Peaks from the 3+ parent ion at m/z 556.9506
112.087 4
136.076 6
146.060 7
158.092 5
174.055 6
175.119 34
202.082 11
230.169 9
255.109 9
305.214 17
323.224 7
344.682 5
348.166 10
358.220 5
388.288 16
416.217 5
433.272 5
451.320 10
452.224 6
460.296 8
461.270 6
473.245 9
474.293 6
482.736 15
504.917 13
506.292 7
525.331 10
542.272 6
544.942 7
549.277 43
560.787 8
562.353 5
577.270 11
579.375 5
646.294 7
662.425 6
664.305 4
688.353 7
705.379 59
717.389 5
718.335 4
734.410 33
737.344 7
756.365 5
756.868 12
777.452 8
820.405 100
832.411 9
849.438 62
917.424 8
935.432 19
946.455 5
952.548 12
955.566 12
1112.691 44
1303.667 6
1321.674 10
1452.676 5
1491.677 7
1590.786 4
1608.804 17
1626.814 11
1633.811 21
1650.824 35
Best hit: [+304.2071]-RGTDDDRPSW[+3.9949]R, probability 0.90
Elemental formula: C62[13C]7H110N22[15N]2O24
Calculated mass: 1667.8300 Da
Precursor error: -0.0 ppm
Protein's organism: Mus musculus
Neutral mass: 1667.830 Da
Order taken from the database: R1-D4, S9-W10
Peak annotations: imm R-NH3 (112.087) | y1-NH3 (158.092) | y1 (175.119) | cleaved tag (305.214) | y5-NH3 2+ (344.682) | y2-NH3 (348.166) | b5-H2O 2+ (416.217) | y3 (452.224) | b6 2+ (482.736) | y4 (549.277) | b7 2+ (560.787) | y5-NH3 (688.353) | y5 (705.379) | b4-NH3 (717.389) | b4 (734.410) | y6 (820.405) | b5-NH3 (832.411) | b5 (849.438) | y7-H2O (917.424) | y7 (935.432) | b6-H2O (946.455)

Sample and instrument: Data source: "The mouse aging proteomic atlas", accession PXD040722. The biological source of the sample is Mus musculus. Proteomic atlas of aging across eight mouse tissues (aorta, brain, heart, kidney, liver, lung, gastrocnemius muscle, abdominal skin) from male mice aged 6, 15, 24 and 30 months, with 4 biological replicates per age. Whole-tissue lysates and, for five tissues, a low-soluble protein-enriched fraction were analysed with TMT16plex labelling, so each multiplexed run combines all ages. Recorded for this sample: strain: C57BL/6J; genotype: wild type; mixed in run: ages 6, 15, 24 and 30 months. enzyme=trypsin. Spectra were acquired on Orbitrap Fusion Lumos.